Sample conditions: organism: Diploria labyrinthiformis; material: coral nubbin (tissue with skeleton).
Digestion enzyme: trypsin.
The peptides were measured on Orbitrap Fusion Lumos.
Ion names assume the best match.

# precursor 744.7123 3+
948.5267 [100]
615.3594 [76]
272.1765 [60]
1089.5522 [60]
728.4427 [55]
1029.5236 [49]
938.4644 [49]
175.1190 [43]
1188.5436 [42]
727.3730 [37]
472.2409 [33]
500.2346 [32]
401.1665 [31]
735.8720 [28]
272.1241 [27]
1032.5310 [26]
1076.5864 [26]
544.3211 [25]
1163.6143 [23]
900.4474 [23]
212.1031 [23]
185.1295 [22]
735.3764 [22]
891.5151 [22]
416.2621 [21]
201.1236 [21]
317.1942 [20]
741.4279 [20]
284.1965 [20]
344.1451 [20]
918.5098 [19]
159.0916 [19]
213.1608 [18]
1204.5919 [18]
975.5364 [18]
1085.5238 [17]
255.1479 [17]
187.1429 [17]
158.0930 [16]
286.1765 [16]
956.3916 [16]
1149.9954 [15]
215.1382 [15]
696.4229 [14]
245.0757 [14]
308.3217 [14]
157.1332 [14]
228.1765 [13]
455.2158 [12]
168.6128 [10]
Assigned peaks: 175.1190 is y1, 317.1942 is y3, 416.2621 is y4, 544.3211 is y5, 615.3594 is y6, 728.4427 is y7, 891.5151 is y8, 948.5267 is y9, 1076.5864 is y10, 1163.6143 is y11, 472.2409 is b4, 938.4644 is b9, 158.0930 is y1-NH3, 455.2158 is b4-NH3, 157.1332 is LA-CO internal, 185.1295 is LA internal, 212.1031 is PN internal
Leading candidate: IKDDPASPNMSQGYLAQVAAR
How sure: high
Modified residues: none
Molecular formula: C95H154N28O32S
Theoretical neutral mass: 2231.1005 Da
Mass error: +6.5 ppm
Share of listed intensity explained: 42%
Bonds covered: 12 of 20
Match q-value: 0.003
Neutral mass: 2231.115 Da